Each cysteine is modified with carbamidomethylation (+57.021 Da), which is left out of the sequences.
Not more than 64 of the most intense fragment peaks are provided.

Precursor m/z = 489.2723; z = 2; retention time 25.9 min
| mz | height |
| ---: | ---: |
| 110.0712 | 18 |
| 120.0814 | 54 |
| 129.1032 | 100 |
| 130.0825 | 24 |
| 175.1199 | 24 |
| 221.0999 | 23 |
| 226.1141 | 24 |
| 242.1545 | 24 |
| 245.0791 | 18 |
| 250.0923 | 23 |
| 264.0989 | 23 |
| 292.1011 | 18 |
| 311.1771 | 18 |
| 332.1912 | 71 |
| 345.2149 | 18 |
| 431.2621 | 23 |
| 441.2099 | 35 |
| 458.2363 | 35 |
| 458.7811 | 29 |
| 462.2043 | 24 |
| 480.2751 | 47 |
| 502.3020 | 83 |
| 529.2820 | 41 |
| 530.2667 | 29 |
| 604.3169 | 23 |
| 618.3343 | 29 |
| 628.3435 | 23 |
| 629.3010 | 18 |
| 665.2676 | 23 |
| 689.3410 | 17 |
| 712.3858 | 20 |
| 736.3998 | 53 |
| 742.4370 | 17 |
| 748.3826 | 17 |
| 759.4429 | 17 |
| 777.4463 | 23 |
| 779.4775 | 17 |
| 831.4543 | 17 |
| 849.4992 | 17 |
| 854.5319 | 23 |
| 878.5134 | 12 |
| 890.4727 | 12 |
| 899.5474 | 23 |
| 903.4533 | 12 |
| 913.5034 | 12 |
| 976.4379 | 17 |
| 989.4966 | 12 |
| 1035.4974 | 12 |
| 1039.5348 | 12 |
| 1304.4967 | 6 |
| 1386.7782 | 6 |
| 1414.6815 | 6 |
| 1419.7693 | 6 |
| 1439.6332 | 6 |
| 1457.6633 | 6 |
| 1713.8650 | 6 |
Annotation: F immonium 120.0814 | y1-18 129.1032 | b2 242.1545 | b3-18 311.1771 | y3 332.1912 | y4 431.2621 | b4-18 458.2363 | prec-18(2+) 480.2751 | y5 502.3020 | b5-18 529.2820 | b5-17 530.2667 | b6-18 628.3435 | y7 736.3998 | y8 849.4992
Likeliest peptide: QLSFAVANK
Confidence: 0.98
Other possibilities: -
Precursor error: -4.2 ppm; Measured neutral mass: 976.530 Da; Residues the ladder does not order: S3-F4, A7-K9

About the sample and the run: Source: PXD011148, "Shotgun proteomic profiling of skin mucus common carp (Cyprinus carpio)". Sample origin: Cyprinus carpio. The sample: material: skin mucus; treatment: Ichthyophthirius multifiliis exposure by cohabitation; time: 9 days post-exposure; group: exposed 9 days. Proteins were subjected to digestion with trypsin. Mass spectrometer: TripleTOF 5600.